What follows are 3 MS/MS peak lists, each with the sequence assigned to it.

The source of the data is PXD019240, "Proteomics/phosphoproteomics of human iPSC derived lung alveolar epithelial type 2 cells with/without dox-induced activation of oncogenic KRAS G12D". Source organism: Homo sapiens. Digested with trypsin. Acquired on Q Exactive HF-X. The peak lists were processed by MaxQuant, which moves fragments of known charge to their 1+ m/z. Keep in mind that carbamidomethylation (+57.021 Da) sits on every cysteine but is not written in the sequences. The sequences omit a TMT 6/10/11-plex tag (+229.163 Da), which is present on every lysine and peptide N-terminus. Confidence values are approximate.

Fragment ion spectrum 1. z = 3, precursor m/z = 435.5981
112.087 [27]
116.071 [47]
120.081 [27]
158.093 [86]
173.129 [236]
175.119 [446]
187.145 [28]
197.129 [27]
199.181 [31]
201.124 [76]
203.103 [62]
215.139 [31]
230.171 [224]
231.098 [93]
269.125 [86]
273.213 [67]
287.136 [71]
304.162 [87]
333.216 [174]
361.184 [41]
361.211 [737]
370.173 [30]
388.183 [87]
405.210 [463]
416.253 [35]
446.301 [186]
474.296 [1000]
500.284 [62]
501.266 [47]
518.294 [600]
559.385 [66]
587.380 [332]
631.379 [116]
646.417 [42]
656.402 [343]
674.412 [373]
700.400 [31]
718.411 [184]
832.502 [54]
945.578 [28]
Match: MLISILTER
Match confidence: 99%
Alternatives: none
Monoisotopic mass: 1303.7736 Da
Neutral mass: 1303.772 Da
Residues whose order the peaks leave open: none
Assigned peaks: R-NH3 immonium = 112.09, y1-NH3 = 158.09, int. IS-CO = 173.13, y1 = 175.12, int. LT-CO = 187.15, int. LT-H2O = 197.13, int. IS = 201.12, int. TE-CO = 203.10, int. LT = 215.14, tag ion = 230.17, int. TE = 231.10, y2-NH3 = 287.14, y2 = 304.16, a1 = 333.22, b1 = 361.21, y3-NH3 = 388.18, y3 = 405.21, y7²⁺ = 416.25, a2 = 446.30, b2 = 474.30, y4-H2O = 500.28, y4-NH3 = 501.27, y4 = 518.29, a3 = 559.39, b3 = 587.38, y5 = 631.38, a4 = 646.42, b4-H2O = 656.40, b4 = 674.41, y6-H2O = 700.40, y6 = 718.41

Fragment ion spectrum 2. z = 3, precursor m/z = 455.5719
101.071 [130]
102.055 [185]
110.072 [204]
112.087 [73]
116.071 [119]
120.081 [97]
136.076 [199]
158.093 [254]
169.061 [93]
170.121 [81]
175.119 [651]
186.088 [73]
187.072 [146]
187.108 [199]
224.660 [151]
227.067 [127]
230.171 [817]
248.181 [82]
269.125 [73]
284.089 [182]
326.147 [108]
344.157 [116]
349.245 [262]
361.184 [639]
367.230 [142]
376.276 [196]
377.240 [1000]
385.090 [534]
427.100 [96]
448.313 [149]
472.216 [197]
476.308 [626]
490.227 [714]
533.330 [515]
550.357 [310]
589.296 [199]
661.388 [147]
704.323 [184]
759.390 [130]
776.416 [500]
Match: FVGQDVEGER
Match confidence: 99%
Alternatives: none
Monoisotopic mass: 1363.6935 Da
Neutral mass: 1363.694 Da
Residues whose order the peaks leave open: G8-E9
Assigned peaks: Q immonium = 101.07, E immonium = 102.06, R-NH3 immonium = 112.09, F immonium = 120.08, y1-NH3 = 158.09, int. EG-H2O = 169.06, y1 = 175.12, int. GQ = 186.09, int. EG = 187.07, tag ion = 230.17, y3-NH3 = 344.16, a1 = 349.25, y3 = 361.18, b1 = 377.24, a2 = 448.31, y4-H2O = 472.22, b2 = 476.31, y4 = 490.23, b3 = 533.33, y5 = 589.30, b4 = 661.39, y6 = 704.32, b5-NH3 = 759.39, b5 = 776.42

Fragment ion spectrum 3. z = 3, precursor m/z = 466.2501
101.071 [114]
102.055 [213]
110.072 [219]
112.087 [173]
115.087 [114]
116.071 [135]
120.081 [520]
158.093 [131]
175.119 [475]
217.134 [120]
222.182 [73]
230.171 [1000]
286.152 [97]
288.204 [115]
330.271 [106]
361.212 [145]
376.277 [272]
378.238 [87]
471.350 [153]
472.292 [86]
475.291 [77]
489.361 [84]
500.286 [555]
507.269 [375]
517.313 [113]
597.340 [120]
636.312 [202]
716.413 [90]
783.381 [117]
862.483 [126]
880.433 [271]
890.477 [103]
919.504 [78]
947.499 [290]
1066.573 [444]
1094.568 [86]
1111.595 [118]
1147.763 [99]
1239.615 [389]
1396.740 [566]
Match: MRPFEGFQR
Match confidence: 99%
Alternatives: none
Monoisotopic mass: 1395.7284 Da
Neutral mass: 1395.728 Da
Residues whose order the peaks leave open: none
Assigned peaks: Q immonium = 101.07, E immonium = 102.06, R-NH3 immonium = 112.09, F immonium = 120.08, y1-NH3 = 158.09, y1 = 175.12, tag ion = 230.17, y2-NH3 = 286.15, b1 = 361.21, b2-NH3 = 500.29, y4 = 507.27, b2 = 517.31, b3-NH3 = 597.34, y5 = 636.31, y6 = 783.38, a5 = 862.48, y7 = 880.43, b5 = 890.48, a6 = 919.50, b6 = 947.50, a7 = 1066.57, b7 = 1094.57, precursor = 1396.74